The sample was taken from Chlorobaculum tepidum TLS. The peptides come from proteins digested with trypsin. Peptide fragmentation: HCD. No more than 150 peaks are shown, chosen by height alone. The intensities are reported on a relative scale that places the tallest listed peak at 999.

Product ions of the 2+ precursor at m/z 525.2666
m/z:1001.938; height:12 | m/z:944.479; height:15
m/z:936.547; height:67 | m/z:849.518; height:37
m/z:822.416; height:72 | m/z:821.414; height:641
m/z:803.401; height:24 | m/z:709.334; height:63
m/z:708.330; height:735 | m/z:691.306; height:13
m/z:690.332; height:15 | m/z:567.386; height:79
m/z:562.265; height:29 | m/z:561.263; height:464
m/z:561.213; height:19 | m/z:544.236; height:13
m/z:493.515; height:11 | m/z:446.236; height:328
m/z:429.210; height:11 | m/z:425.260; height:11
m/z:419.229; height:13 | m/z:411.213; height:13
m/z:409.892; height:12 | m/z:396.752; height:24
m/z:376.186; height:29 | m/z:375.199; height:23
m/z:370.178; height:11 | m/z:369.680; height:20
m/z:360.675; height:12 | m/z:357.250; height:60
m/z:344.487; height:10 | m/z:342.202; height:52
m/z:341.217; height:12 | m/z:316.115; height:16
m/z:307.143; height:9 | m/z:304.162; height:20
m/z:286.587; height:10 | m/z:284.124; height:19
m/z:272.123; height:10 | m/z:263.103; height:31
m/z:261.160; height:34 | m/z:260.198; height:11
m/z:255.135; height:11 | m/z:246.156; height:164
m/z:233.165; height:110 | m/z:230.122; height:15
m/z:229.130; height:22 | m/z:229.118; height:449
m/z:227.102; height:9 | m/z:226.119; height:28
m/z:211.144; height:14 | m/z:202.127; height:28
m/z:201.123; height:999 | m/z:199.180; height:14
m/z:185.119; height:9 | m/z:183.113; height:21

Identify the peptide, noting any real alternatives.
1. DILFDAEAR 99%

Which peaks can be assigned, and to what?
201.123  a2
202.127  a2 iso1
229.118  b2
229.130  y2-NH3
230.122  b2 iso1
233.165  int(LF-CO)
246.156  y2
261.160  int(LF)
263.103  int(FD)
272.123  int(AEA)
316.115  int(DAE)
342.202  b3
375.199  y3
376.186  int(LFD)
411.213  y7++
429.210  y4-NH3
446.236  y4
544.236  y5-NH3
561.263  y5
562.265  y5 iso1
691.306  y6-NH3
708.330  y6
709.334  y6 iso1
803.401  y7-H2O
821.414  y7
822.416  y7 iso1

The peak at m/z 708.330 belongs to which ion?
The annotation at m/z 708.330 is y6, which stands for the last 6 residues (FDAEAR), charge 1+.

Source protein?
Chaperonin GroEL (groEL, Q8KF02), residues 5 to 13.

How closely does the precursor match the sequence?
Using the theoretical m/z of 525.2667, one obtains an error of -0.3 ppm.